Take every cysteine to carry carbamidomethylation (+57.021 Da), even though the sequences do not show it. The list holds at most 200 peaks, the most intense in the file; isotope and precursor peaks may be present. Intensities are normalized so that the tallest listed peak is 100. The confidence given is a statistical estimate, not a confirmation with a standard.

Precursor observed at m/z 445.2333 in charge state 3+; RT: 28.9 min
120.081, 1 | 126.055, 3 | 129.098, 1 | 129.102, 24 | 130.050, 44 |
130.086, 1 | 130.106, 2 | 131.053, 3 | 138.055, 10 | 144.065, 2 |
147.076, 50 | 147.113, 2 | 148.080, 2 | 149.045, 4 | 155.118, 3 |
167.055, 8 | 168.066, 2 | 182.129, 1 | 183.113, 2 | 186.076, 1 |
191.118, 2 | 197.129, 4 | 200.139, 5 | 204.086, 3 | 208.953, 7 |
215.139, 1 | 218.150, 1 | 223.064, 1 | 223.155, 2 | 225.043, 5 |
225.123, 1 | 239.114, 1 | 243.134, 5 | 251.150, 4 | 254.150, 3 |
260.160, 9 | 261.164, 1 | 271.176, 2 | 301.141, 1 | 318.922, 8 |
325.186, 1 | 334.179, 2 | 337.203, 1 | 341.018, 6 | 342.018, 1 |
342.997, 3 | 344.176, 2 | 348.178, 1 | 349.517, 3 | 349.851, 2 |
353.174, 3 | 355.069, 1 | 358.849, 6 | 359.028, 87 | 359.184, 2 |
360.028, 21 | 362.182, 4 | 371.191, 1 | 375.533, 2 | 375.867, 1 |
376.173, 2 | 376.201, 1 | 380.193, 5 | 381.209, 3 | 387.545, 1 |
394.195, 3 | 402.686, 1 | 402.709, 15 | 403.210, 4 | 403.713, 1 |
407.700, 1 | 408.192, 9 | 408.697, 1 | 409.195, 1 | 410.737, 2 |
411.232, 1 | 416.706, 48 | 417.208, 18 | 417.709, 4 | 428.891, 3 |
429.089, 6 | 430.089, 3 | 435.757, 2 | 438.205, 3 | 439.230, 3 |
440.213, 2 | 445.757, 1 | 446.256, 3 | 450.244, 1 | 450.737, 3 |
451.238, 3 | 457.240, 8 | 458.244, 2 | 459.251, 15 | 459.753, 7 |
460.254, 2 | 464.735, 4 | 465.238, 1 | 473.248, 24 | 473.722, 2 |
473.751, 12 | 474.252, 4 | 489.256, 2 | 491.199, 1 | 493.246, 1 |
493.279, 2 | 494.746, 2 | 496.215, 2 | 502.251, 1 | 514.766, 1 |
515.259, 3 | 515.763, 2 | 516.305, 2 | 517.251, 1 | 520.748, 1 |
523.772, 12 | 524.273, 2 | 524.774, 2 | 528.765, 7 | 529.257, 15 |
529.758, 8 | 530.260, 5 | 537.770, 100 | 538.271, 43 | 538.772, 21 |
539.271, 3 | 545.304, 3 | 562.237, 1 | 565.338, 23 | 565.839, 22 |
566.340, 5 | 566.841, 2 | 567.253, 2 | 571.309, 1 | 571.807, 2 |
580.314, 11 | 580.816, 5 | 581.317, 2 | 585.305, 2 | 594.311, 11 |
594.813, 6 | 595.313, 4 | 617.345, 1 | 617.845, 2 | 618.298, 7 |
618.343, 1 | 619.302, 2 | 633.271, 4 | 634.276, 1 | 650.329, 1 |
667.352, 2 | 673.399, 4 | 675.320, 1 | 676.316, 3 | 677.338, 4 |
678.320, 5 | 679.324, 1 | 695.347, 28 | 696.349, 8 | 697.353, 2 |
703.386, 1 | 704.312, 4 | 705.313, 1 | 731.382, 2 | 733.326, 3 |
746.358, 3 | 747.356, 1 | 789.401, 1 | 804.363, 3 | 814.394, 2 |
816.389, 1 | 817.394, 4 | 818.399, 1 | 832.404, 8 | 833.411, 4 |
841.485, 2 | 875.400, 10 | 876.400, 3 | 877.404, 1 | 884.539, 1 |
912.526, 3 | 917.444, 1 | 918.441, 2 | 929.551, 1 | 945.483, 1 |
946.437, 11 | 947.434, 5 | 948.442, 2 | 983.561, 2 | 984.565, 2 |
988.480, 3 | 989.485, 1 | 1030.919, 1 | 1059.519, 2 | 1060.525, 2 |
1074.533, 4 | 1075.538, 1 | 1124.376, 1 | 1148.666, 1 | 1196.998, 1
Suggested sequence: KAAADTHHIEIQ - 99%
PTMs: none
Molecular formula: C57H92N18O19
Cleavages seen: 8 of 11
Measured neutral mass: 1332.678 Da
Residues whose order the peaks leave open: K1-A2, A4-D5, T6-H7
Fragment matches: 537.770 = b10²⁺, 147.076 = y1, 416.706 = b8²⁺, 130.050 = y1-NH3, 538.271 = b10²⁺+i, 695.347 = b7, 473.248 = b9²⁺, 538.772 = b10²⁺+2i, 417.208 = b8²⁺+i, 529.257 = b10-NH3²⁺, 473.751 = b9²⁺+i, 594.311 = b11²⁺, 408.192 = b8-NH3²⁺, 260.160 = y2, 529.758 = b10-NH3²⁺+i, 457.240 = b5, 832.404 = b8, 696.349 = b7+i, 528.765 = b10-H2O²⁺, 594.813 = b11²⁺+i, 678.320 = b7-NH3, 243.134 = y2-NH3, 530.260 = b10-NH3²⁺+2i, 200.139 = b2, 380.193 = y6-NH3²⁺, 595.313 = b11²⁺+2i, 677.338 = b7-H2O, 474.252 = b9²⁺+2i, 464.735 = b9-NH3²⁺, 417.709 = b8²⁺+2i, 1074.533 = b10, 251.150 = int. HI, 833.411 = b8+i, 539.271 = b10²⁺+3i, 439.230 = y7²⁺, 131.053 = y1-NH3+i, 254.150 = b3-NH3, 183.113 = b2-NH3, 667.352 = a7, 440.213 = b5-NH3, 489.256 = int. THHI, 376.173 = int. THH, 148.080 = y1+i, 271.176 = b3, 223.155 = int. HI-CO, 585.305 = b11-H2O²⁺, 458.244 = b5+i, 697.353 = b7+2i, 493.279 = int. HIEI, 814.394 = b8-H2O, 465.238 = b9-NH3²⁺+i, 407.700 = b8-H2O²⁺, 182.129 = b2-H2O, 239.114 = int. TH, 348.178 = b7²⁺, 261.164 = y2+i, 517.251 = int. HHIE, 325.186 = b4-NH3, 491.199 = int. DTHH, 1075.538 = b10+i, 945.483 = b9, 679.324 = b7-NH3+i, 408.697 = b8-NH3²⁺+i, 371.191 = y3-H2O

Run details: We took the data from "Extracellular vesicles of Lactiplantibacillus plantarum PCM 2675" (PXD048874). Proteins carried in extracellular vesicles of the probiotic Lactiplantibacillus plantarum PCM 2675 were identified by shotgun proteomics. Vesicles were isolated from cells grown on MRS agar, and two biological replicates were analysed; there is no comparison group in this dataset. Experimental condition: organism: Lactiplantibacillus plantarum; strain: PCM 2675; material: extracellular vesicles; medium: MRS agar. For digestion, trypsin was used. Instrument = Q Exactive HF.